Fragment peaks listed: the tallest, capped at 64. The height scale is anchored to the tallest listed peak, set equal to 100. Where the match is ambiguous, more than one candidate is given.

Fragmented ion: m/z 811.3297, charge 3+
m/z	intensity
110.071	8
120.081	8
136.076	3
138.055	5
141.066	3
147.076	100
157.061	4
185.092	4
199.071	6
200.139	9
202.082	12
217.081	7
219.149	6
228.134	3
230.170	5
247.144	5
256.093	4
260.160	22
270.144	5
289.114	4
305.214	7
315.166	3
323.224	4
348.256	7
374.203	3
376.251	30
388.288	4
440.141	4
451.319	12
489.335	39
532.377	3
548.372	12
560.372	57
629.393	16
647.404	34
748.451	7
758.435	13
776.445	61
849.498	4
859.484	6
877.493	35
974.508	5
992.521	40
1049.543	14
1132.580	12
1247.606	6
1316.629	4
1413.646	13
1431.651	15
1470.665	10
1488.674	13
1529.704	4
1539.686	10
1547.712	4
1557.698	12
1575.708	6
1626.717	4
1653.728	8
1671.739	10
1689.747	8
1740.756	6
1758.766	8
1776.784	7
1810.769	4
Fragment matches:
147.08: y1 +Q
260.16: y2 +I
374.20: y3 +N
376.25: b1 +[TMTpro]-A
489.34: b2 +L
560.37: b3 +A
647.40: b4 +S
776.45: b5 +E
877.49: b6 +T
992.52: b7 +N[Deamidated]
1049.54: b8 +G
629.39: b4-18
758.44: b5-18
859.48: b6-18
974.51: b7-18
1132.58: b9-98
1247.61: b10-98
348.26: a1
532.38: a3
748.45: a5
849.50: a6
199.07: int(SE-18)
200.14: int(NI-28)
202.08: int(SN)
217.08: int(SE)
228.13: int(NI)
315.17: int(SNI)
305.21: cleaved tag
Putative peptide: [TMTpro]-ALASETN[Deamidated]GT[Phospho]DSNGSNS[Phospho]SNIQ 90%
Modified residues: a TMTpro tag on the N-terminus, deamidation on N7, phosphorylation on T9 and phosphorylation on S16 | Chemical formula: C83[13C]7H149N25[15N]2O47P2 | Theoretical neutral mass: 2430.9750 Da | Error: -3.2 ppm | Explained intensity: 70% | Protein match: Protein phosphatase 3 catalytic subunit alpha (Ppp3ca, P63329) | Position in protein: 502-521 | Taxon: Rattus norvegicus | Observed mass: 2430.967 Da | Order taken from the database: T9-S17

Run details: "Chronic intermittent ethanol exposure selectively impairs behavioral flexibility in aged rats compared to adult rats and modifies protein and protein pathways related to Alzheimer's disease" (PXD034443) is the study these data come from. Source species: Rattus norvegicus. Sample details: material: hippocampus; time: aged (70 weeks old at start); extract: phosphopeptide enrichment; tmt mix: ethanol gavage and water gavage rats; fraction: 11. Digestion was done with trypsin. For these measurements the instrument was Q Exactive HF.